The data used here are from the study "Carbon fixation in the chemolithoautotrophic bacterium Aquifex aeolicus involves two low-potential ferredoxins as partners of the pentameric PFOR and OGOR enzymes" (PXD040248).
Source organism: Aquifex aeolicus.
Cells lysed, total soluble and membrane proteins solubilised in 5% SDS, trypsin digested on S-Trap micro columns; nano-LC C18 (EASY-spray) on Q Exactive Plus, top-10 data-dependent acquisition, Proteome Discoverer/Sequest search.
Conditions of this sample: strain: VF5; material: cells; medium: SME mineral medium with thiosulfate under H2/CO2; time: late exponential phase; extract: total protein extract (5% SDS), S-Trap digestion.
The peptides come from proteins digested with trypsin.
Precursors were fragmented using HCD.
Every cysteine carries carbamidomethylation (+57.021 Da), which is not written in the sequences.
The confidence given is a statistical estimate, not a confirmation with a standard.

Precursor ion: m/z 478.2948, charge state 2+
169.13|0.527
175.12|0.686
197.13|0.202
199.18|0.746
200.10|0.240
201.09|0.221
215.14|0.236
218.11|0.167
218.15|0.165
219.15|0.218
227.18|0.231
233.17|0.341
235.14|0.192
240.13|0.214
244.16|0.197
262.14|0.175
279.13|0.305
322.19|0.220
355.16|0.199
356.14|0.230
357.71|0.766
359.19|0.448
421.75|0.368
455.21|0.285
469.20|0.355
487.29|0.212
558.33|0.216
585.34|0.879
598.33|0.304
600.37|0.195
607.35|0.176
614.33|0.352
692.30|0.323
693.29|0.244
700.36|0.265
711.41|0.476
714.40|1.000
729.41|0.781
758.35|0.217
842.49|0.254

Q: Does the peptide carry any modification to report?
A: No, there is none to report.

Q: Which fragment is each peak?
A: y2 262.14 | y3 359.19 | y4 487.29 | y5 600.37 | y6 729.41 | y7 842.49 | y7 2+ 421.75 | b2 227.18 | y4-H2O 2+ 235.14 | y6-H2O 711.41 | a2 199.18

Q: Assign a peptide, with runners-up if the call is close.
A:
- LLEIKPDK (confidence 0.99)

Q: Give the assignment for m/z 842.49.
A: Assignment for m/z 842.49: y7, i.e. the last 7 residues (LEIKPDK), charge 1+.

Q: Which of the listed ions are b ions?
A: b2.

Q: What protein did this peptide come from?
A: D-alanine--D-alanine ligase (ddl, O66806), residues 48 to 55.

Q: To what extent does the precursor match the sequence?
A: Against the calculated m/z of 478.2948, the error is +0.1 ppm.